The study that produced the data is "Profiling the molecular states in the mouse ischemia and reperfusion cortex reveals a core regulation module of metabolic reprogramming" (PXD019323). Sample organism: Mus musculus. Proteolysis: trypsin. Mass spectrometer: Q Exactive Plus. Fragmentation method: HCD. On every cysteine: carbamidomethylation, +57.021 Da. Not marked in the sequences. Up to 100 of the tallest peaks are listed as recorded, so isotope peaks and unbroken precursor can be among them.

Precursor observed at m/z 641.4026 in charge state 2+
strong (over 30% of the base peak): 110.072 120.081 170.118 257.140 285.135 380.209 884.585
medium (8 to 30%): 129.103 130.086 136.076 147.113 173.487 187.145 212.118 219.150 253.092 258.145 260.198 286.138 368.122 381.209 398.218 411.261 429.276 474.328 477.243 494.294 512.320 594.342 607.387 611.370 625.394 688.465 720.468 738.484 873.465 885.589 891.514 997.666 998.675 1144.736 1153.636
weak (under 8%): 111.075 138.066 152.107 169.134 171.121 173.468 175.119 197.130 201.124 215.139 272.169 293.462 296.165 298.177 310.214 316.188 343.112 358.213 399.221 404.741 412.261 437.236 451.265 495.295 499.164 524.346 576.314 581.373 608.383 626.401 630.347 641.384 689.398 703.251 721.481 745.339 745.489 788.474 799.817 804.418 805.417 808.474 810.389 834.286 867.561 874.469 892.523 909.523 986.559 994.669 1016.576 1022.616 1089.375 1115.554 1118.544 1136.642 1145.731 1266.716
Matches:
1) HFLPVK[+86.0368]TILK (90%)
Modified residues: hydroxyisobutyrylation on K6; Precursor error: +3.9 ppm; Backbone bonds with an ion: 8 of 9; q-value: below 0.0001; From protein: Beta-hexosaminidase subunit beta (Hexb, P20060); Protein positions: 191-200; Species: Mus musculus; Neutral mass: 1280.791 Da
Explained peaks: 147.11 is y1, 260.20 is y2, 474.33 is y4, 688.47 is y5, 884.59 is y7, 997.67 is y8, 1144.74 is y9, 285.14 is b2, 398.22 is b3, 594.34 is b5, 808.47 is b6, 404.74 is b6^2, 909.52 is b7, 129.10 is y1-18, 130.09 is y1-17, 867.56 is y7-17, 380.21 is b3-18, 891.51 is b7-18, 257.14 is a2, 169.13 is int. PV-28, 187.15 is int. TI-28, 197.13 is int. PV, 215.14 is int. TI, 298.18 is int. K[+86.0368]T-18, 310.21 is int. LPV, 316.19 is int. K[+86.0368]T, 358.21 is int. FLP, 411.26 is int. PVK[+86.0368], 524.35 is int. LPVK[+86.0368], 625.39 is int. PVK[+86.0368]TI, 738.48 is int. PVK[+86.0368]TIL, 110.07 is immonium H, 120.08 is immonium F, 111.08 is immonium H+i, 258.15 is a2+i, 286.14 is b2+i, 381.21 is b3-18+i, 399.22 is b3+i, 412.26 is int. PVK[+86.0368]+i, 626.40 is int. PVK[+86.0368]TI+i, 885.59 is y7+i, 892.52 is b7-18+i, 998.68 is y8+i, 1145.73 is y9+i